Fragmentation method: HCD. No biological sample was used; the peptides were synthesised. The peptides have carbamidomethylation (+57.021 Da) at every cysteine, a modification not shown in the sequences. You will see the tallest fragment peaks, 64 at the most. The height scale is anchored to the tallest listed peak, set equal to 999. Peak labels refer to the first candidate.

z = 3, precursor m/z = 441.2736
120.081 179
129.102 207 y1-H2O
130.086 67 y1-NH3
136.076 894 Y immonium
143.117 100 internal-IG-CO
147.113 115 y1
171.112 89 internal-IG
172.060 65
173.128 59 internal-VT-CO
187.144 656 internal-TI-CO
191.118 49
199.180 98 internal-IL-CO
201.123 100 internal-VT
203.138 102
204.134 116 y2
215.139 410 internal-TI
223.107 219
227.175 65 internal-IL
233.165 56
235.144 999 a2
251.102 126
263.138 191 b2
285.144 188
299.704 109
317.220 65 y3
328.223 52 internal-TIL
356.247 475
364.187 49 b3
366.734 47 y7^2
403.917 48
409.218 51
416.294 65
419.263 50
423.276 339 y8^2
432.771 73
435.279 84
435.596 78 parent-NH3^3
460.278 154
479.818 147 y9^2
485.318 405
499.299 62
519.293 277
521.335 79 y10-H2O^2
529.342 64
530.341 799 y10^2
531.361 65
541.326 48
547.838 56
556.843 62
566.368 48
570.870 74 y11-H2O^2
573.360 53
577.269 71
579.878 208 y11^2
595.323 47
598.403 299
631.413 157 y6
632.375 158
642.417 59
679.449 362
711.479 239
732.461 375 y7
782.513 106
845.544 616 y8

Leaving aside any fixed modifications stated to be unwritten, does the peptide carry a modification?
None.

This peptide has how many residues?
Peptide length = 12 residues.

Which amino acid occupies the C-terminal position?
Lysine [K].

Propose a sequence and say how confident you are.
YVTILTSKVIGK - 0.99

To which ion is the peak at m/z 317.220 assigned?
m/z 317.220 corresponds to y3, i.e. the last 3 residues (IGK), charge 1+.

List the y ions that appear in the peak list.
y1, y2, y3, y6, y7, y8, y9, y10 and y11.